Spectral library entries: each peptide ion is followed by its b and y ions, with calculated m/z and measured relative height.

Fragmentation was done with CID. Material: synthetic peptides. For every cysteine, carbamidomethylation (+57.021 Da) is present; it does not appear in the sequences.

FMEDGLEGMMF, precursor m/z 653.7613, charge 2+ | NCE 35
(279.116, 0.021) [b(2)]
(297.127, 0.257) [y(2)]
(408.159, 0.072) [b(3)]
(428.167, 0.041) [y(3)]
(485.189, 0.350) [y(4)]
(523.186, 0.120) [b(4)]
(580.207, 0.080) [b(5)]
(614.231, 0.942) [y(5)]
(693.291, 1.000) [b(6)]
(727.315, 0.040) [y(6)]
(784.337, 0.146) [y(7)]
(822.334, 0.650) [b(7)]
(879.355, 0.077) [b(8)]
(899.364, 0.153) [y(8)]
(1010.396, 0.566) [b(9)]
(1028.406, 0.007) [y(9)]
(1141.436, 0.547) [b(10)]
(1159.447, 0.002) [y(10)]

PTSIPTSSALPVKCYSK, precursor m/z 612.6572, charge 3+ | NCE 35
(199.108, 0.033) [b(2)]
(234.145, 0.003) [y(2)]
(279.123, 0.001) [y(4)(2+)]
(286.140, 0.027) [b(3)]
(343.171, 0.002) [y(5)(2+)]
(397.208, 0.003) [y(3)]
(399.224, 0.046) [b(4)]
(441.231, 0.070) [y(7)(2+)]
(496.277, 0.004) [b(5)]
(497.773, 0.017) [y(8)(2+)]
(533.292, 0.002) [y(9)(2+)]
(557.239, 0.034) [y(4)]
(576.808, 0.009) [y(10)(2+)]
(597.324, 0.004) [b(6)]
(620.324, 0.010) [y(11)(2+)]
(640.366, 0.001) [b(13)(2+)]
(670.848, 0.019) [y(12)(2+)]
(684.356, 0.003) [b(7)]
(685.334, 0.009) [y(5)]
(719.374, 1.000) [y(13)(2+)]
(720.382, 0.178) [b(14)(2+)]
(771.388, 0.004) [b(8)]
(775.916, 0.066) [y(14)(2+)]
(784.402, 0.007) [y(6)]
(801.913, 0.002) [b(15)(2+)]
(819.432, 0.696) [y(15)(2+)]
(842.425, 0.029) [b(9)]
(869.956, 0.218) [y(16)(2+)]
(881.455, 0.132) [y(7)]
(955.509, 0.011) [b(10)]
(994.539, 0.010) [y(8)]
(1065.576, 0.004) [y(9)]
(1151.631, 0.002) [b(12)]
(1152.608, 0.005) [y(10)]
(1239.640, 0.002) [y(11)]
(1340.688, 0.001) [y(12)]
(1439.756, 0.001) [b(14)]
(1602.820, 0.001) [b(15)]

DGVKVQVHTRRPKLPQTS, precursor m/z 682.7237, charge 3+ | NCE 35
(207.098, 0.021) [y(2)]
(250.147, 0.001) [b(5)(2+)]
(272.124, 0.023) [b(3)]
(314.177, 0.004) [b(6)(2+)]
(335.156, 0.005) [y(3)]
(337.198, 0.003) [y(6)(2+)]
(400.219, 0.023) [b(4)]
(432.209, 0.113) [y(4)]
(432.240, 0.113) [b(8)(2+)]
(499.287, 0.070) [b(5)]
(541.825, 0.024) [y(9)(2+)]
(545.293, 0.059) [y(5)]
(560.815, 0.039) [b(10)(2+)]
(592.349, 0.446) [y(10)(2+)]
(627.346, 0.090) [b(6)]
(638.865, 1.000) [b(11)(2+)]
(660.878, 0.061) [y(11)(2+)]
(673.388, 0.080) [y(6)]
(687.392, 0.001) [b(12)(2+)]
(710.413, 0.055) [y(12)(2+)]
(726.414, 0.034) [b(7)]
(751.439, 0.131) [b(13)(2+)]
(770.441, 0.050) [y(7)]
(774.442, 0.482) [y(13)(2+)]
(807.981, 0.469) [b(14)(2+)]
(823.976, 0.943) [y(14)(2+)]
(856.508, 0.047) [b(15)(2+)]
(863.473, 0.157) [b(8)]
(888.024, 0.908) [y(15)(2+)]
(920.537, 0.398) [b(16)(2+)]
(926.542, 0.016) [y(8)]
(937.558, 0.041) [y(16)(2+)]
(964.521, 0.005) [b(9)]
(971.061, 0.016) [b(17)(2+)]
(1082.643, 0.008) [y(9)]
(1120.622, 0.005) [b(10)]
(1183.691, 0.001) [y(10)]
(1419.818, 0.001) [y(12)]

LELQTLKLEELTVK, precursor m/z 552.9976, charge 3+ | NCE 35
(174.118, 0.001) [y(3)(2+)]
(230.660, 0.003) [y(4)(2+)]
(243.134, 0.575) [b(2)]
(246.181, 0.016) [y(2)]
(295.181, 0.002) [y(5)(2+)]
(347.229, 0.028) [y(3)]
(356.218, 0.071) [b(3)]
(359.703, 0.005) [y(6)(2+)]
(413.755, 0.023) [b(7)(2+)]
(416.245, 0.039) [y(7)(2+)]
(460.313, 0.069) [y(4)]
(470.297, 0.030) [b(8)(2+)]
(480.292, 0.146) [y(8)(2+)]
(484.277, 0.045) [b(4)]
(534.819, 0.058) [b(9)(2+)]
(536.834, 0.080) [y(9)(2+)]
(585.324, 0.029) [b(5)]
(587.358, 0.241) [y(10)(2+)]
(589.356, 0.117) [y(5)]
(599.340, 0.019) [b(10)(2+)]
(651.387, 0.339) [y(11)(2+)]
(655.882, 0.017) [b(11)(2+)]
(718.398, 0.121) [y(6)]
(755.940, 0.008) [b(13)(2+)]
(772.451, 1.000) [y(13)(2+)]
(826.503, 0.033) [b(7)]
(831.482, 0.140) [y(7)]
(939.587, 0.016) [b(8)]
(959.577, 0.022) [y(8)]
(1068.630, 0.008) [b(9)]
(1072.661, 0.007) [y(9)]
(1173.709, 0.012) [y(10)]
(1197.672, 0.003) [b(10)]
(1411.804, 0.001) [b(12)]

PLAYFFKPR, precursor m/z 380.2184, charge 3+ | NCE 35
(175.119, 0.038) [y(1)]
(211.144, 0.094) [b(2)]
(272.172, 0.244) [y(2)]
(274.171, 0.042) [y(4)(2+)]
(282.181, 0.028) [b(3)]
(347.705, 0.211) [y(5)(2+)]
(400.267, 0.131) [y(3)]
(429.237, 0.206) [y(6)(2+)]
(434.242, 0.010) [b(7)(2+)]
(445.245, 0.047) [b(4)]
(464.756, 1.000) [y(7)(2+)]
(521.298, 0.706) [y(8)(2+)]
(547.335, 0.146) [y(4)]
(592.313, 0.050) [b(5)]
(694.404, 0.076) [y(5)]
(739.381, 0.025) [b(6)]
(857.467, 0.015) [y(6)]
(867.476, 0.002) [b(7)]
(928.504, 0.001) [y(7)]